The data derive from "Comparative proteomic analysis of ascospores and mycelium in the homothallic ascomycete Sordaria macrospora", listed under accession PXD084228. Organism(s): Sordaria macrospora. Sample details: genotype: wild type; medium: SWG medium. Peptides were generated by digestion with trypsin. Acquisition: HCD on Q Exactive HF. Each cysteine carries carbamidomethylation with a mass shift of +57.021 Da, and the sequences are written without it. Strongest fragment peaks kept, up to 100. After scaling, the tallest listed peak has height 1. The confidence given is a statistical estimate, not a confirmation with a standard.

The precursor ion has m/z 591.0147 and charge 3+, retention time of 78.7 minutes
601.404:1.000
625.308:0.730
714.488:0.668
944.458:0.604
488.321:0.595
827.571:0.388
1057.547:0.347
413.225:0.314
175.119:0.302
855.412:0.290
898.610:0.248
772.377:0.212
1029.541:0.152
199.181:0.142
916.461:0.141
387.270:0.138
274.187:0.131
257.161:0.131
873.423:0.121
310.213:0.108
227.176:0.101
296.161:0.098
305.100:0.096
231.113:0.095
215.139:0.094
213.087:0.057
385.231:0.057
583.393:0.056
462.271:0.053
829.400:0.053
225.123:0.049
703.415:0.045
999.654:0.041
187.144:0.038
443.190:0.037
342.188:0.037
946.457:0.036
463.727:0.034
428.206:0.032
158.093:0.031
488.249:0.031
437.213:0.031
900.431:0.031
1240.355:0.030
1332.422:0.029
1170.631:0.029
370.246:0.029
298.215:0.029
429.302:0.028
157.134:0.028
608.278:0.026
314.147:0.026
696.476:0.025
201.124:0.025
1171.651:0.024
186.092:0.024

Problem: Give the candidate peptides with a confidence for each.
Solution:
1. RGQAPDFTALILTLVR [99%]

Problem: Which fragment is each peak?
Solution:
ion	m/z
y1	175.119
y2	274.187
y3	387.270
y4	488.321
y5	601.404
y6	714.488
y7	827.571
y8	898.610
y9	999.654
b3	342.188
b4	413.225
b6	625.308
b7	772.377
b8	873.423
b8^2+	437.213
b9	944.458
b10	1057.547
b11	1170.631
y1-17	158.093
y2-17	257.161
y3-17	370.246
y5-18	583.393
y6-18	696.476
b6-17	608.278
b8-18	855.412
b8-18^2+	428.206
b9-18^2+	463.727
a4	385.231
a9	916.461
int. LT-28	187.144
int. LI-28	199.181
int. PD	213.087
int. LT	215.139
int. LI	227.176
int. ALI	298.215

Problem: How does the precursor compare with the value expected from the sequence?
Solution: Expected m/z 591.0123; deviation +4.0 ppm.